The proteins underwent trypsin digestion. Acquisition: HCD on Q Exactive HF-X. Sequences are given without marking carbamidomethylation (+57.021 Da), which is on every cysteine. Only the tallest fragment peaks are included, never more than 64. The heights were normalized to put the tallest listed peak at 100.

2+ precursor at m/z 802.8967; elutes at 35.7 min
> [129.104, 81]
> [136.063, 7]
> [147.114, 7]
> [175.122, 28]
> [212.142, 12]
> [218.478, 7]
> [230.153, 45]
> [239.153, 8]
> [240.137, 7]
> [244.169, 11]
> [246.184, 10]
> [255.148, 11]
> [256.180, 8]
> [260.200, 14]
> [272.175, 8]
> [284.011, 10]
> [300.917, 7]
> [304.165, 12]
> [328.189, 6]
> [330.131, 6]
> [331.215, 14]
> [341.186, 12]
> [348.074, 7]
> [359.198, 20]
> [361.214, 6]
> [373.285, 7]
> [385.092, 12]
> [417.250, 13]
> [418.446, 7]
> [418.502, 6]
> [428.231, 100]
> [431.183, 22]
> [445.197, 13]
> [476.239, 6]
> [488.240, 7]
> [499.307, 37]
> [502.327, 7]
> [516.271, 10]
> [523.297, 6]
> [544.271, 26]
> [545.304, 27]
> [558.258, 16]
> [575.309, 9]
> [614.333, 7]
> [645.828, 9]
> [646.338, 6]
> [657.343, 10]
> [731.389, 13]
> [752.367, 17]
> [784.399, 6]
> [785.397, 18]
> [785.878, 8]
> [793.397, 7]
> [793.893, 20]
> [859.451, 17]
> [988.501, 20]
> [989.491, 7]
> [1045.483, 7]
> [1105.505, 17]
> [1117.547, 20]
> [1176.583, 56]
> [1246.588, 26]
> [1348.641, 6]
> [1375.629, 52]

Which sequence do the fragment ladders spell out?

The precursor at m/z 802.8967 with charge 2+ has a neutral mass of 1603.779 Da.

From the C-terminus, the y series, with water plus one proton (19.018) as its origin:
y1 175.122: +156.104 = R
y2 304.165: +129.043 = E
y3 417.250: +113.085 = L/I
y4 545.304: +128.054 = Q
y5 731.389: +186.085 = W
y6 859.451: +128.062 = Q
y7 988.501: +129.050 = E
y8 1117.547: +129.046 = E
y9 1246.588: +129.041 = E
y10 1375.629: +129.041 = E
Interval from the last y ion to the full peptide (MH+): 229.16 = perhaps K + T (order unknown)

In the b series, reading runs from the N-terminus and begins at a proton (1.007):
b2 230.153: +229.146 = perhaps K + T (order unknown)
b3 359.198: +129.045 = E
b4 488.240: +129.042 = E

Combined: (229.146 Da)EEEEQWQLER. These steps give only the mass of each gap. L is written for L/I.

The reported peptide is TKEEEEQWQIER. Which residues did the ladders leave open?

TK accounts for the 229.146 gap (calc. 229.143).
The peptide's calculated mass is 1603.748 Da.

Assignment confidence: 0.90
Peak identities:
y_1	175.122
b_2-H2O	212.142
b_2	230.153
y_2	304.165
b_3-H2O	341.186
b_3	359.198
y_3	417.250
internal WQI	428.231
b_4	488.240
y_4	545.304
y_5	731.389
y_11++	752.367
p-H2O++	793.893
y_6	859.451
y_7	988.501
y_8	1117.547
y_9	1246.588
y_10	1375.629